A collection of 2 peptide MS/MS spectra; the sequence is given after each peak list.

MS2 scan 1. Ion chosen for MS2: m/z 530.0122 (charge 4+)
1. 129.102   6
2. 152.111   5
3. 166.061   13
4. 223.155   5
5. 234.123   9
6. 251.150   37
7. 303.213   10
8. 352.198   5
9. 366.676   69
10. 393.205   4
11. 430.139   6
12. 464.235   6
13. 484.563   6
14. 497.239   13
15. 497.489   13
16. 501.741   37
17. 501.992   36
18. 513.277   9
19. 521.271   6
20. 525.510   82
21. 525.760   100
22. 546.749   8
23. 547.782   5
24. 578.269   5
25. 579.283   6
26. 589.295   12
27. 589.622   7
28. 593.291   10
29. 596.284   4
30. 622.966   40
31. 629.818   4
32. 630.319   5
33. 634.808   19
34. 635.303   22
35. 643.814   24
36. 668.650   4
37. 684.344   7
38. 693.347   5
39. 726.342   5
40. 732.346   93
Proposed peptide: IHTGEKPYVC[Carbamidomethyl]TVPGC[Carbamidomethyl]DKR, high
Share of listed intensity explained: 83%
Peak assignments:
| m/z | ion |
|---|---|
| 525.760 | precursor-NH3++++ |
| 732.346 | y6+ |
| 525.510 | precursor-H2O++++ |
| 366.676 | y6++ |
| 622.966 | y16+++ |
| 251.150 | b2+ |
| 501.741 | y17++++ |
| 501.992 | y17++++ iso1 |
| 643.814 | b11++ |
| 634.808 | b11-H2O++ |
| 303.213 | y2+ |
| 593.291 | b10++ |
| 513.277 | b9++ |
| 546.749 | y9++ |
| 684.344 | b12-H2O++ |
| 430.139 | PGC[Carbamidomethyl]D internal |
| 484.563 | y12+++ |
| 352.198 | b3+ |
| 726.342 | y12++ |
| 693.347 | b12++ |
| 152.111 | y2++ |
| 223.155 | a2+ |
| 578.269 | y4+ |
| 596.284 | y10++ |
| 668.650 | y17+++ |

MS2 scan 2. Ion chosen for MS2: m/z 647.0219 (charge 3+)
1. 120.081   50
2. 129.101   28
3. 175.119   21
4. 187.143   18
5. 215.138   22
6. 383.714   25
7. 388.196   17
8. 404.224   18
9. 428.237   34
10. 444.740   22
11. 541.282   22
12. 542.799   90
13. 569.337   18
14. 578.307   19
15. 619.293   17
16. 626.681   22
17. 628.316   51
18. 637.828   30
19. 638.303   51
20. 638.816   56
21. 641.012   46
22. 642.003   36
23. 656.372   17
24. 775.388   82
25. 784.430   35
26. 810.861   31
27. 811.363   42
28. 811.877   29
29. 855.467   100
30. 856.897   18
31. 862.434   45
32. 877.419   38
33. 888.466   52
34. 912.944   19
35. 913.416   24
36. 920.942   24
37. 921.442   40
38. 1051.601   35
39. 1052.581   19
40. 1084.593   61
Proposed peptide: RALEVSQAPVIFSHSAAR, high
Share of listed intensity explained: 53%
Peak assignments:
| m/z | ion |
|---|---|
| 855.467 | b8+ |
| 542.799 | y10++ |
| 775.388 | y7+ |
| 1084.593 | y10+ |
| 888.466 | y8+ |
| 628.316 | y6+ |
| 120.081 | imm F |
| 641.012 | precursor-H2O+++ |
| 784.430 | b7+ |
| 428.237 | b8++ |
| 383.714 | b7-H2O++ |
| 444.740 | y8++ |
| 541.282 | y5+ |
| 175.119 | y1+ |
| 569.337 | b5+ |
| 404.224 | y4+ |
| 388.196 | y7++ |
| 656.372 | b6+ |

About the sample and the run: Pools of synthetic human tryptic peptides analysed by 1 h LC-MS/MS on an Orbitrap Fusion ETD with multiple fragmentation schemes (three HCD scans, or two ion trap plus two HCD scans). Experimental condition: run type: standard. Precursor fragmentation: HCD. Material: synthetic peptides.